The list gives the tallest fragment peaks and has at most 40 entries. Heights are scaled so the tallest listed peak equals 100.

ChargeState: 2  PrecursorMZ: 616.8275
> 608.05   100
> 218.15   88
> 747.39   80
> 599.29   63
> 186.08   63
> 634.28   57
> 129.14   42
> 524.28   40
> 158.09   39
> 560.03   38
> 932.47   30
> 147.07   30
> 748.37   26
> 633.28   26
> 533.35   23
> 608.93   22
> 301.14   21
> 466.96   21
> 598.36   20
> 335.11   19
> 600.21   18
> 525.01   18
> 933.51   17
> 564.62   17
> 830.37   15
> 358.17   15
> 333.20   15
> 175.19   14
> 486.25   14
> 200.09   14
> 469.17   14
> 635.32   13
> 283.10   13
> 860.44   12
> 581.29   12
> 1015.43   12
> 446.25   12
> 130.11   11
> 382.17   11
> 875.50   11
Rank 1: NADGKITSLDAK 0.99
Calculated mass: 1231.6408 Da
Intensity explained: 84%
Cleavages seen: 11 of 11
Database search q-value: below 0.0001
Source protein: Bifunctional glutamate/proline--tRNA ligase (Eprs1, Q8CGC7)
Taxon: Mus musculus
Measured neutral mass: 1231.640 Da
Stretches of unproven order: none
Peak annotations: 129.14 -> y1-H2O; 147.07 -> y1; 158.09 -> a2; 186.08 -> b2; 200.09 -> y2-H2O; 218.15 -> y2; 283.10 -> b3-H2O; 301.14 -> b3; 333.20 -> y3; 358.17 -> b4; 446.25 -> y4; 466.96 -> y9++; 469.17 -> b5-NH3; 486.25 -> b5; 524.28 -> y10++; 533.35 -> y5; 560.03 -> y11++; 581.29 -> b6-H2O; 599.29 -> b6; 600.21 -> b6 isotope; 608.05 -> p-H2O++; 634.28 -> y6; 635.32 -> y6 isotope; 747.39 -> y7; 748.37 -> y7 isotope; 875.50 -> y8; 932.47 -> y9; 933.51 -> y9 isotope; 1015.43 -> b10

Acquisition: Species sampled: Mus musculus. The digesting enzyme was trypsin. Fragmentation by HCD; spectra measured on Orbitrap Fusion Lumos. Low-resolution MS/MS; allow 0.5 m/z on fragment masses.